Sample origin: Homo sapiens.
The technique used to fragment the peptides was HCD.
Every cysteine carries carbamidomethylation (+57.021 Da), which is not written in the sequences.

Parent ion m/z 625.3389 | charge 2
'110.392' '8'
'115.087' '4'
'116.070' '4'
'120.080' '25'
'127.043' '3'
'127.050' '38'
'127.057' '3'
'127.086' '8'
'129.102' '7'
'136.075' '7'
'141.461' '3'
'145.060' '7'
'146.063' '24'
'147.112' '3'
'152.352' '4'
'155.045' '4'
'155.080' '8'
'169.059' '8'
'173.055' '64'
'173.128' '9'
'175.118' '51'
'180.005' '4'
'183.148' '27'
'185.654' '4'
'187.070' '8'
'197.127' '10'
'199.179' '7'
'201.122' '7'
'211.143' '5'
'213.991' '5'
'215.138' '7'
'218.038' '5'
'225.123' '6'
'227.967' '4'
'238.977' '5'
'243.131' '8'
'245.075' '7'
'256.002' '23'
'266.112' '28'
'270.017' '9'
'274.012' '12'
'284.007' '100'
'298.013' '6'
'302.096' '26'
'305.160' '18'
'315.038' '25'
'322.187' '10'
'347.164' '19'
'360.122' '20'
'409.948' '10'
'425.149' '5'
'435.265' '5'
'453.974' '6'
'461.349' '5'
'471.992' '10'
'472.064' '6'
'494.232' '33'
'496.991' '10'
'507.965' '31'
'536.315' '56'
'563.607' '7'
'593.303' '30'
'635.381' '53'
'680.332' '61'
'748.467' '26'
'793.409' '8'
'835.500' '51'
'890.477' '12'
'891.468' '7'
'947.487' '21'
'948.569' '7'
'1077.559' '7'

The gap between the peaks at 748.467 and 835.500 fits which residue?
The gap comes to 87.033. The residue that fits is serine (S), residue mass 87.032.

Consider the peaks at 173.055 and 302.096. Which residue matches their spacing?
A residue mass of 129.043, that of glutamate (E), matches the observed gap of 129.041.

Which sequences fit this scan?
GDELSLVTLFR
Estimated confidence: 0.99

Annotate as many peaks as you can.
imm F 120.080, a2 145.060, b2-H2O 155.045, b2 173.055, y1 175.118, b3 302.096, y2-NH3 305.160, y2 322.187, y3 435.265, y4 536.315, y5 635.381, y6 748.467, y7 835.500, y8 948.569